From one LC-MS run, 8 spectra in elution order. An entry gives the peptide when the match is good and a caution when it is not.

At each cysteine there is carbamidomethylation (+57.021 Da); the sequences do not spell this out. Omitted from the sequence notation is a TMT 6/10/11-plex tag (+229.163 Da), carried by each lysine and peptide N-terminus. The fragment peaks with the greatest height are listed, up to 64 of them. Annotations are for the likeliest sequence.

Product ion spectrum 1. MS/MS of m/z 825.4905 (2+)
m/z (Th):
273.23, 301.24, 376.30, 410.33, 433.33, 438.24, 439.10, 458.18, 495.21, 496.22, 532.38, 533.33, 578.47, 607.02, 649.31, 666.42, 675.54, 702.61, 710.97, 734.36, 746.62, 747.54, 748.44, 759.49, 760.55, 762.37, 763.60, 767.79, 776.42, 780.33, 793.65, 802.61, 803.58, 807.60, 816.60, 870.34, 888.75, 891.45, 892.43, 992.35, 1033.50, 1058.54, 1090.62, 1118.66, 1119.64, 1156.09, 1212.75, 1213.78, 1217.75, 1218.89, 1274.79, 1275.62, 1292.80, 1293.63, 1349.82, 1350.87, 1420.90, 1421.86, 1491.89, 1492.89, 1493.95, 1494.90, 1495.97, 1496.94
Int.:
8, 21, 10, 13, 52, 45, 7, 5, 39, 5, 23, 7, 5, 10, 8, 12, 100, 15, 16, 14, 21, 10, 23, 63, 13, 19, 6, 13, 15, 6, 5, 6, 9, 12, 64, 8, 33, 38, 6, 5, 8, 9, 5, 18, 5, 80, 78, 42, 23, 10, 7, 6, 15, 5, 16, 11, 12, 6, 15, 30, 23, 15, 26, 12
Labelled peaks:
m/z 376.30: y1
m/z 433.33: y2
m/z 532.38: y3
m/z 702.61: y5
m/z 759.49: y6
m/z 888.75: y7
m/z 1058.54: y9
m/z 578.47: y10(2+)
m/z 1212.75: y11
m/z 607.02: y11(2+)
m/z 1349.82: y12
m/z 675.54: y12(2+)
m/z 301.24: b1
m/z 438.24: b2
m/z 495.21: b3
m/z 649.31: b5
m/z 762.37: b6
m/z 891.45: b7
m/z 1118.66: b10
m/z 1217.75: b11
m/z 1274.79: b12
m/z 666.42: y12-H2O(2+)
m/z 273.23: a1
m/z 410.33: a2
m/z 1090.62: a10
m/z 816.60: p-H2O(2+)
m/z 439.10: b2 isotope
m/z 496.22: b3 isotope
m/z 533.33: y3 isotope
m/z 760.55: y6 isotope
m/z 892.43: b7 isotope
m/z 1119.64: b10 isotope
m/z 1213.78: y11 isotope
m/z 1218.89: b11 isotope
m/z 1275.62: b12 isotope
m/z 1350.87: y12 isotope
Peptide call: AHGPGLEGGLVGK
Confidence: 99%
Molecular formula: C68[13C]8H126N18[15N]2O20
Precursor mass error: -0.1 ppm
Protein: Filamin-B (FLNB, O75369)
Order not shown by the fragments: G9-L10

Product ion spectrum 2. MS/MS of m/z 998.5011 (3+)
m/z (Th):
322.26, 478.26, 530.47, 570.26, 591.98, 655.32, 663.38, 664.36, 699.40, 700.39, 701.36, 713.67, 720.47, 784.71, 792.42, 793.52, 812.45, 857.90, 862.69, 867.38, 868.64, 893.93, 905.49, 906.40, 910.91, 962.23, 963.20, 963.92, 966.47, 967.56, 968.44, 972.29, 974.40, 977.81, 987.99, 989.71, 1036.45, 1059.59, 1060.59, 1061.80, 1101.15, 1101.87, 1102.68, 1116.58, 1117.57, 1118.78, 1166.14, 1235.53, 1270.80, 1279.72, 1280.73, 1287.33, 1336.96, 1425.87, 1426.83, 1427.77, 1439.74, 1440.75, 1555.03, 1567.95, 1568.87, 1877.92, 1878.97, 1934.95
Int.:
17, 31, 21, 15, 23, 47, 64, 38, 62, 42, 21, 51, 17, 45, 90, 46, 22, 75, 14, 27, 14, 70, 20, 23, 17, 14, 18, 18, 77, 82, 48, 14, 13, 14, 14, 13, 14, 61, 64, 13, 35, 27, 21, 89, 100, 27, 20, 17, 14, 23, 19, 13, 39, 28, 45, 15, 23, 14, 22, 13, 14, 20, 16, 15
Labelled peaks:
m/z 322.26: y2
m/z 478.26: y4
m/z 663.38: y6
m/z 792.42: y7
m/z 905.49: y8
m/z 1059.59: y10
m/z 530.47: y10(2+)
m/z 1116.58: y11
m/z 1279.72: y12
m/z 1439.74: y13
m/z 720.47: y13(2+)
m/z 1568.87: y14
m/z 784.71: y14(2+)
m/z 906.40: y17(2+)
m/z 570.26: b3
m/z 699.40: b4
m/z 867.38: b6
m/z 966.47: b7
m/z 591.98: b9(2+)
m/z 1425.87: b12
m/z 857.90: b14(2+)
m/z 1877.92: b15
m/z 1934.95: b16
m/z 1101.87: b19(2+)
m/z 1166.14: b20(2+)
m/z 1287.33: b23(2+)
m/z 1336.96: b24(2+)
m/z 793.52: y7 isotope
m/z 1280.73: y12 isotope
m/z 1440.75: y13 isotope
m/z 1878.97: b15 isotope
Peptide call: LQVEPAVDTSGVQ[+0.9840]CYGPGIEGQGVFR
Confidence: 60%
Alternatives: LQ[+0.9840]VEPAVDTSGVQCYGPGIEGQGVFR, 10%

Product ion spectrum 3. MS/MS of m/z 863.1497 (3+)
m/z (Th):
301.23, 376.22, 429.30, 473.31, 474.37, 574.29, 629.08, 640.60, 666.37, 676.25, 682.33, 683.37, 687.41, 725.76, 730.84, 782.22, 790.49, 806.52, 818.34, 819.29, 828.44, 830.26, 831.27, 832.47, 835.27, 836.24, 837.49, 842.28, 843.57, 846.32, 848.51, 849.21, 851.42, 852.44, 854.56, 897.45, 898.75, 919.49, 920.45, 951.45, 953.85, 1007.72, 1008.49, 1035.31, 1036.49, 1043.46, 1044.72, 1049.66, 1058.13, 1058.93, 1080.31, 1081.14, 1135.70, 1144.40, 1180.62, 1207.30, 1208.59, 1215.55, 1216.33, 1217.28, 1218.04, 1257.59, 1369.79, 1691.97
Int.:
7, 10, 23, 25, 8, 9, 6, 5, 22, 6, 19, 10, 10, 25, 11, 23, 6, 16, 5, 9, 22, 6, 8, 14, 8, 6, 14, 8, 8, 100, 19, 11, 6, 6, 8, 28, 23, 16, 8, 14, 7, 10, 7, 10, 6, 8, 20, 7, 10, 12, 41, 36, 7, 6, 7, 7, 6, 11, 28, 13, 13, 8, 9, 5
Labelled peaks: -
Peptide call: no peptide assigned

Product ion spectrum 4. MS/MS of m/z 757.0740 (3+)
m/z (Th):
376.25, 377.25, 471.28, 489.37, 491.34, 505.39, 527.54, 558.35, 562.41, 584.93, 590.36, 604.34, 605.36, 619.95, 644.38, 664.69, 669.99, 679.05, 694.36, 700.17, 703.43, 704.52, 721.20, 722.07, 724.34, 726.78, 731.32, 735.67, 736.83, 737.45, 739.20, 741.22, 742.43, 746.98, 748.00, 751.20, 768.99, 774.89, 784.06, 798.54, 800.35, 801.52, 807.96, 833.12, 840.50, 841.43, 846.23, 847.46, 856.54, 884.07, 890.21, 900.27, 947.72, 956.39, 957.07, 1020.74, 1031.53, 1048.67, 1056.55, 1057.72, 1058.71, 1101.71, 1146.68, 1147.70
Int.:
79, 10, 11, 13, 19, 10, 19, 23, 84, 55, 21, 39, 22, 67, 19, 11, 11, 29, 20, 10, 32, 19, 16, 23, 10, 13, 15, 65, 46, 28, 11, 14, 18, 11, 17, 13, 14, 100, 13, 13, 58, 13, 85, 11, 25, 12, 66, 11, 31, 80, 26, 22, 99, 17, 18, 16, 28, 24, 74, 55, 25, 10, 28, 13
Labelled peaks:
m/z 376.25: y1
m/z 491.34: y2
m/z 590.36: y3
m/z 703.43: y4
m/z 800.35: y5
m/z 1101.71: y8
m/z 619.95: y9(2+)
m/z 807.96: y13(2+)
m/z 856.54: y14(2+)
m/z 900.27: y15(2+)
m/z 956.39: y16(2+)
m/z 471.28: b3
m/z 558.35: b4
m/z 1031.53: b9
m/z 584.93: b10(2+)
m/z 679.05: b12(2+)
m/z 735.67: b13(2+)
m/z 784.06: b14(2+)
m/z 840.50: b15(2+)
m/z 890.21: b16(2+)
m/z 947.72: b17(2+)
m/z 694.36: b6-H2O
m/z 669.99: b12-H2O(2+)
m/z 774.89: b14-H2O(2+)
m/z 377.25: y1 isotope
m/z 704.52: y4 isotope
m/z 801.52: y5 isotope
Peptide call: GALSPGGFDDSTLPLVDK with a sodium ion in place of a proton (+21.982 Da) (unlocalised)
Confidence: 90%
Protein: Splicing regulator ARVCF (ARVCF, O00192)

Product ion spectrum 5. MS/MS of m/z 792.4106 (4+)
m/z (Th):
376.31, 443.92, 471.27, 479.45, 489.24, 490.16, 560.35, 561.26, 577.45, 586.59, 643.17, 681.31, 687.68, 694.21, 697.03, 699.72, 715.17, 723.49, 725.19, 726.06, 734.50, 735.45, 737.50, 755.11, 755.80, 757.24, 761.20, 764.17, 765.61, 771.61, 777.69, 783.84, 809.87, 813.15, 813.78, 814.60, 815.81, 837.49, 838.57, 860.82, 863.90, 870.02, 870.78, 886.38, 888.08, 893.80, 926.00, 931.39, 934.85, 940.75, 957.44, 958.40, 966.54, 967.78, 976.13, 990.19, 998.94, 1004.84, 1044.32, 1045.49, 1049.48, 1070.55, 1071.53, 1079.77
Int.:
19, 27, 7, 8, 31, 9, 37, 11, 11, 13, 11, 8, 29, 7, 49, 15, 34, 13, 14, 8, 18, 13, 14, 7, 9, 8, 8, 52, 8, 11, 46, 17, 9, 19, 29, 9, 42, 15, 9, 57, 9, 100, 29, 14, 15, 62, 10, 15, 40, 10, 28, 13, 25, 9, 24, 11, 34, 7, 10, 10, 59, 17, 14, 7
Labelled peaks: -
Peptide call: not identified

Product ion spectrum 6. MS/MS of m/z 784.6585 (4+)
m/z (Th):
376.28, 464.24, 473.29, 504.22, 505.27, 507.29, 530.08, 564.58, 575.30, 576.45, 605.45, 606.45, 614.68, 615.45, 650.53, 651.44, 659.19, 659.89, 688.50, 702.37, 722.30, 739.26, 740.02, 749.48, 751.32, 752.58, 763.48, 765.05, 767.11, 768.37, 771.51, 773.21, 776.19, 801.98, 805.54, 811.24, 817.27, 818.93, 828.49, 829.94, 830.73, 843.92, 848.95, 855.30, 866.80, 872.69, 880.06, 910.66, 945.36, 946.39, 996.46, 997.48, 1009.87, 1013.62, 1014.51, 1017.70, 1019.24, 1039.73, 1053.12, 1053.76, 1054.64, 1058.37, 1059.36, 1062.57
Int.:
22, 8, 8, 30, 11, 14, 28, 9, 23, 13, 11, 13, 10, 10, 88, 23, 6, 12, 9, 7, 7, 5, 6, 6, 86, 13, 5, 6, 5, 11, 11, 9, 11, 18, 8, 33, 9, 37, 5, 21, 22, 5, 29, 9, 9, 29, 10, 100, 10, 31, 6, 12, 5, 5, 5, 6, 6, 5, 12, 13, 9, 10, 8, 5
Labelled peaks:
m/z 376.28: y1
m/z 504.22: y2
m/z 575.30: y3
m/z 688.50: y4
m/z 1013.62: y7
m/z 507.29: y7(2+)
m/z 751.32: y12(2+)
m/z 829.94: y14(2+)
m/z 1039.73: y18(2+)
m/z 1058.37: b8
m/z 866.80: b15(2+)
m/z 1053.12: b19-H2O(2+)
m/z 945.36: b7 or y16(2+)
m/z 505.27: y2 isotope
m/z 1059.36: b8 isotope
Peptide call: MEDPGSVLSTACGTPGYVAPEVLAQK
Confidence: 90%
Molecular formula: C131[13C]8H225N31[15N]2O44S2
Precursor mass error: +0.5 ppm
Protein: Calcium/calmodulin-dependent protein kinase type 1 (CAMK1, Q14012)
Order not shown by the fragments: M1-L8, S9-C12, G13-T14, G16-A19, P20-V22

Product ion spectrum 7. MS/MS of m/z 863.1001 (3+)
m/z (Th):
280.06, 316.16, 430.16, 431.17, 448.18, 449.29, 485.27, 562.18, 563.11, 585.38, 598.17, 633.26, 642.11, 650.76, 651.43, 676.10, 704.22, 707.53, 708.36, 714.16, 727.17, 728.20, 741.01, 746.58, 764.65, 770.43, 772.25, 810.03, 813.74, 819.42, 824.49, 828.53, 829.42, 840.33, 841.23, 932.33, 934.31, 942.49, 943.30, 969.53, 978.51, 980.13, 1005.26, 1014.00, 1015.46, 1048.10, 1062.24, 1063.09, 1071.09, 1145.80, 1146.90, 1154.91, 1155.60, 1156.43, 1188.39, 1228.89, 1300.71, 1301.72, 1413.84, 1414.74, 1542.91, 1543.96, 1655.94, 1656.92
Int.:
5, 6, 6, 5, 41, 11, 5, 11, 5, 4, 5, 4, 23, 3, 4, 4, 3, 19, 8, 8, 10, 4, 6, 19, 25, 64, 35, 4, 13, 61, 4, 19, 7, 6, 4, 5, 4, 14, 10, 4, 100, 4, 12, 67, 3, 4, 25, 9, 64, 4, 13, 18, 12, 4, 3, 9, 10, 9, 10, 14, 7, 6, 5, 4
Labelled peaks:
m/z 280.06: y2
m/z 448.18: y4
m/z 562.18: y5
m/z 633.26: y6
m/z 704.22: y7
m/z 932.33: y9
m/z 824.49: b6
m/z 1300.71: b10
m/z 1413.84: b11
m/z 707.53: b11(2+)
m/z 1542.91: b12
m/z 772.25: b12(2+)
m/z 1655.94: b13
m/z 828.53: b13(2+)
m/z 942.49: b15(2+)
m/z 1014.00: b17(2+)
m/z 1154.91: b20(2+)
m/z 430.16: y4-H2O
m/z 819.42: b13-H2O(2+)
m/z 1145.80: b20-H2O(2+)
m/z 449.29: y4 isotope
m/z 563.11: y5 isotope
m/z 1301.72: b10 isotope
m/z 1543.96: b12 isotope
m/z 1656.92: b13 isotope
Peptide call: ATYATSDFTLLELNNAANPAFN
Confidence: 90%
Molecular formula: C113[13C]4H176N27[15N]O38
Precursor mass error: -0.8 ppm
Protein: Protease 1 (P15636)
Order not shown by the fragments: A1-S6, D7-L10, P19-A20, F21-N22

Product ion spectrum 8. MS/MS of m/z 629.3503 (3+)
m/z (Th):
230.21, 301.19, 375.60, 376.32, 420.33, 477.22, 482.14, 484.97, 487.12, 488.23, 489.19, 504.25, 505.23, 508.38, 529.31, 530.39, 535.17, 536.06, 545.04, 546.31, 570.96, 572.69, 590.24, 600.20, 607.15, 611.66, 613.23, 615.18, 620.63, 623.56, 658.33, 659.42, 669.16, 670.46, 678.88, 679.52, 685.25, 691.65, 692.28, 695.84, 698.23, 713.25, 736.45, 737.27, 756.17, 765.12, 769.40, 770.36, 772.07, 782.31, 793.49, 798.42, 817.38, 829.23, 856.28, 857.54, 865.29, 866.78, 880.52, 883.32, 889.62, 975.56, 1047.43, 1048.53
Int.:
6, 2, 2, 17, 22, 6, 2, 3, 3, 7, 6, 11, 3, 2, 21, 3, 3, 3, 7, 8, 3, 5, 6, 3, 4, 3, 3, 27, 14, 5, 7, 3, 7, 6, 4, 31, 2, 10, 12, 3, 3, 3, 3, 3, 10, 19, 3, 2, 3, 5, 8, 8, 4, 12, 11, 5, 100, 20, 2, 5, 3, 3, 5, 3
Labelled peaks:
m/z 376.32: y1
m/z 504.25: y2
m/z 817.38: y5
m/z 484.97: y6(2+)
m/z 615.18: y8(2+)
m/z 679.52: y9(2+)
m/z 793.49: y11(2+)
m/z 301.19: b1
m/z 529.31: b3
m/z 658.33: b4
m/z 692.28: b10(2+)
m/z 756.17: b11(2+)
m/z 505.23: y2 isotope
m/z 530.39: b3 isotope
m/z 659.42: b4 isotope
Peptide call: ALDELFEAIEQK, carrying a sodium ion in place of a proton (+21.982 Da) at an undetermined site
Confidence: 90%
Protein: Inverted formin-2 (INF2, Q27J81)

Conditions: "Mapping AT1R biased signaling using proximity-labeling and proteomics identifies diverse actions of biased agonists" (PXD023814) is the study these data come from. Organism(s): Homo sapiens. The study maps proteins near the angiotensin II type 1 receptor (AT1R) after stimulation with six ligands of different bias (full agonist, partial agonist, G protein-biased and beta-arrestin-biased agonists) at 90 s, 10 min and 60 min, using APEX peroxidase proximity labeling in receptor-overexpressing cells. Biotinylated proteins were enriched and quantified by multiplexed TMT proteomics, with four independent experiments per time point. Proteins were cut into peptides with trypsin. These are CID spectra. Fragments were measured at unit resolution, so match them within 0.5 m/z.